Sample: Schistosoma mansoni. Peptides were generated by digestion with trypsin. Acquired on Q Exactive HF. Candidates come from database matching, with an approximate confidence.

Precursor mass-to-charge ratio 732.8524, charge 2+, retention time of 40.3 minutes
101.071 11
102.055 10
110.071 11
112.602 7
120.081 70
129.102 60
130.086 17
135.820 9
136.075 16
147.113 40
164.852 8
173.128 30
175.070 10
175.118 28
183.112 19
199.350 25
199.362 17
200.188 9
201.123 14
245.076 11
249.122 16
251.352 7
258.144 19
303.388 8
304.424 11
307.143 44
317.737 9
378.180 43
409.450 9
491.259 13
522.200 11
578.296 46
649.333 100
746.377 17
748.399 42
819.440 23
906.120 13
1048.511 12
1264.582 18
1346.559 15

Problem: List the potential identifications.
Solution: LSSEDNAVASIAC(cam)K, probability 0.99

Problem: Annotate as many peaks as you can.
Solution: 147.113 y1, 307.143 y2, 378.180 y3, 491.259 y4, 578.296 y5, 649.333 y6, 748.399 y7, 819.440 y8, 1048.511 y10, 1264.582 y12, 201.123 b2, 129.102 y1-H2O, 130.086 y1-NH3, 183.112 b2-H2O, 173.128 a2, 175.070 SS internal, 245.076 ED internal, 258.144 VAS internal, 102.055 immonium E

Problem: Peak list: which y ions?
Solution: y1, y2, y3, y4, y5, y6, y7, y8, y10 and y12.

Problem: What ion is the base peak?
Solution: It is y6 at m/z 649.333: the last 6 residues (ASIACK), charge 1+.